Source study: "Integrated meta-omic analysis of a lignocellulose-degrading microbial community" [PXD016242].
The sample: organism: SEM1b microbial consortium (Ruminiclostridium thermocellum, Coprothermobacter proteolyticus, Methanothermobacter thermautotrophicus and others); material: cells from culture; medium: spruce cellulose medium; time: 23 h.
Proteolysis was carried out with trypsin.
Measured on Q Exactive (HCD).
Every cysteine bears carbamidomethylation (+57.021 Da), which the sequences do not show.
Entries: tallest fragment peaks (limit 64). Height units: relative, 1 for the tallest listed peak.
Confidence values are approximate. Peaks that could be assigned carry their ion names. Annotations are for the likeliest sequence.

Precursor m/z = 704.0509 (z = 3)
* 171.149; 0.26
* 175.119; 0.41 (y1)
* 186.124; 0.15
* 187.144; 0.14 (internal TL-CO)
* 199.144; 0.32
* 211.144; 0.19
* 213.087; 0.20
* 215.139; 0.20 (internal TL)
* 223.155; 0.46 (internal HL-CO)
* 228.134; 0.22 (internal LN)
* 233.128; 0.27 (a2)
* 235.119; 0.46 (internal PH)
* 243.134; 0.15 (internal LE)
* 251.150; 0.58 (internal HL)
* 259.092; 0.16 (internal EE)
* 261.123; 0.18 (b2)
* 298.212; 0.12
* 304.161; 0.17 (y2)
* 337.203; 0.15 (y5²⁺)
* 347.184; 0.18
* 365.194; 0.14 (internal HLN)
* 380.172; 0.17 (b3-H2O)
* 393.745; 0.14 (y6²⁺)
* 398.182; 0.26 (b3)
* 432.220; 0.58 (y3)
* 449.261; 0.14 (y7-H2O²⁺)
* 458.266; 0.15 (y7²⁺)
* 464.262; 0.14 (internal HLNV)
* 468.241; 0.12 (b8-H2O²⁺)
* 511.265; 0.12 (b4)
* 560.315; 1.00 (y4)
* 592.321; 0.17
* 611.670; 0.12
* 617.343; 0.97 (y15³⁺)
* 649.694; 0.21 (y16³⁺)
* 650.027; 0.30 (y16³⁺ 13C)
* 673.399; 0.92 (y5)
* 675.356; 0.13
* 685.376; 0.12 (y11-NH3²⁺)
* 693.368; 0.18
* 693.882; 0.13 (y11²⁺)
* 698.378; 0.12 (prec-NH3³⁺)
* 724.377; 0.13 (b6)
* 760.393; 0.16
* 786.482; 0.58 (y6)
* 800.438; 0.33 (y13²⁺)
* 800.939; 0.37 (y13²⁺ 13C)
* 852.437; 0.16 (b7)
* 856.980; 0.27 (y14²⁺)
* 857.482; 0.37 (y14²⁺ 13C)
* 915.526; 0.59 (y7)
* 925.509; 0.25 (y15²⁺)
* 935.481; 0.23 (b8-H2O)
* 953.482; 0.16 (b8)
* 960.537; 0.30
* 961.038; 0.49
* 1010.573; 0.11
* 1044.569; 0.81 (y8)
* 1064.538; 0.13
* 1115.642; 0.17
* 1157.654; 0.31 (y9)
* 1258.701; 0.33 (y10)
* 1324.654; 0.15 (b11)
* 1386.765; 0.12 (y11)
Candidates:
1. YPHLNVQTLEELLKQER (confidence 99%)
Monoisotopic mass: 2109.1219 Da
Error: +4.3 ppm
Backbone bonds with an ion: 15 of 16
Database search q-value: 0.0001
From protein: 8-amino-7-oxononanoate synthase (COPRO5265_1289, B5Y9Z4)
Protein positions: 149-165
Organism: Coprothermobacter proteolyticus
Neutral mass: 2109.131 Da
Residues whose order the peaks leave open: N5-V6